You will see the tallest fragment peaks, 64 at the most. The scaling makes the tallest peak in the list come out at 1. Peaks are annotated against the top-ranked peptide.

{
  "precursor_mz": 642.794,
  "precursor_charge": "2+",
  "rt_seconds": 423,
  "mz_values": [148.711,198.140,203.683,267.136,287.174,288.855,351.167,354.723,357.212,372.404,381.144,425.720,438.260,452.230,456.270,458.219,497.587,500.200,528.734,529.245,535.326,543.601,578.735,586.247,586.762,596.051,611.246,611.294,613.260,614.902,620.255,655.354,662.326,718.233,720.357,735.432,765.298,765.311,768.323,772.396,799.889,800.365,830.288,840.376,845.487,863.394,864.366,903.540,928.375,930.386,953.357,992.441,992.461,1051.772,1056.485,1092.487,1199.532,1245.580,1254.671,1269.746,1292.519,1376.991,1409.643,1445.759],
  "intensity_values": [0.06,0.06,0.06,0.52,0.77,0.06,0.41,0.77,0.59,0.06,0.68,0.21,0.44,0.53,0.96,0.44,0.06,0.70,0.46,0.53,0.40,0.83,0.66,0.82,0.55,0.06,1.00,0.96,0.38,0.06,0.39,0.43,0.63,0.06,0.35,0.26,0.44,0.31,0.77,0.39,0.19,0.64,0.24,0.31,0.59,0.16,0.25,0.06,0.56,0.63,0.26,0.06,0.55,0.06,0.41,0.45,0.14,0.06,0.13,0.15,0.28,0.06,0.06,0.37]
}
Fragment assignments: 351.167 y(3); 928.375 y(8); 1056.485 y(9); 528.734 y(9)^2; 586.247 y(10)^2; 357.212 b(3); 992.461 y(9)-64
Likeliest peptide: IDKVDESM[+15.9949]M[+15.9949]GK (prob. 90%)
Modified residues: oxidation on M8 and oxidation on M9
Protein's organism: Mus musculus
Measured neutral mass: 1283.573 Da

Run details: The sample is from Mus musculus. Conditions of this sample: material: spleen macrophages; health: beta-thalassemia; genotype: Hbbth3/+ (heterozygous beta1/beta2 globin deletion). Protein digestion was performed with trypsin. Instrument: timsTOF Pro 2.